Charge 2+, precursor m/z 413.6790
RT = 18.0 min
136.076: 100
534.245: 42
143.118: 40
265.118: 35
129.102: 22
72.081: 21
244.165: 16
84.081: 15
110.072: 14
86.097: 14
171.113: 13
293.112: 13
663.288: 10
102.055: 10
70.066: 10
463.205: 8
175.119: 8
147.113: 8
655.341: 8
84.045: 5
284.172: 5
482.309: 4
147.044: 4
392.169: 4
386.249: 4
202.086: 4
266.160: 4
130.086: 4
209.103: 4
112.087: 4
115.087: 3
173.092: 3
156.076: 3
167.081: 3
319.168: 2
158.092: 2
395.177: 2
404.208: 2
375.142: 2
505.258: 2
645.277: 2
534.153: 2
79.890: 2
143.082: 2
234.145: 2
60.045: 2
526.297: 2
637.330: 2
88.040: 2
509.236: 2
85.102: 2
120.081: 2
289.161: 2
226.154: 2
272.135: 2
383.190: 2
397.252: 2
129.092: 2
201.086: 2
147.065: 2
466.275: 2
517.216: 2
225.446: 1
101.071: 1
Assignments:
y1 175.119
y2 289.161
y3 392.169
y4 463.205
y5 534.245
y6 663.288
b2 293.112
y1-17 158.092
y2-17 272.135
y3-17 375.142
y5-17 517.216
y6-18 645.277
a2 265.118
int(AA-28) 115.087
int(AA) 143.082
int(EA-28) 173.092
int(EA) 201.086
E-18 immonium 84.045
E immonium 102.055
R-17 immonium 112.087
Y immonium 136.076
Putative peptide: YEAACNR
Reliability: 99%
Modifications: none; Molecular formula: C33H51N11O12S; Calculated monoisotopic mass: 825.3439 Da; Precursor error: -0.6 ppm; Explained intensity: 50%; Bond coverage: 6 of 6; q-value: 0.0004; Species: Homo sapiens; Measured neutral mass: 825.343 Da; Residues whose order the peaks leave open: none

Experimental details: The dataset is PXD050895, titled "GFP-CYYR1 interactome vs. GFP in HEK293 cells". Derived from Homo sapiens. The sample: strain: HEK293; material: cell lysate; extract: GFP-Trap affinity pull-down. Cleaved with trypsin. Acquired on Q Exactive HF-X with HCD.